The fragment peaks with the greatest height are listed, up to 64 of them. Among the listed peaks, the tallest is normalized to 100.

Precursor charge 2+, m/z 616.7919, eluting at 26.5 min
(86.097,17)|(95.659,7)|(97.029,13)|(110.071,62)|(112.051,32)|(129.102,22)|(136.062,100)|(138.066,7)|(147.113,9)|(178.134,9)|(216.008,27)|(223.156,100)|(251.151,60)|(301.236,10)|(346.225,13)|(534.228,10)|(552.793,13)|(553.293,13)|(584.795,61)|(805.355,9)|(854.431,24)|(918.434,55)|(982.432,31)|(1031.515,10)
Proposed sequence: HILDQM(+15.99)QM(+15.99)GK 0.60
Observed mass: 1231.569 Da
Marked peaks:
  147.113 y1
  982.432 y8
  251.151 b2
  129.102 y1-H2O
  805.355 y7-CH4SO
  918.434 y8-CH4SO
  1031.515 y9-CH4SO
  346.225 b3-H2O
  223.156 a2
  584.795 parent-CH4SO²⁺
  86.097 immonium L/I
  110.071 immonium H

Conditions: Species of origin: Segatella baroniae B14. Digested with trypsin. Which instrument and fragmentation? Q Exactive HF and HCD.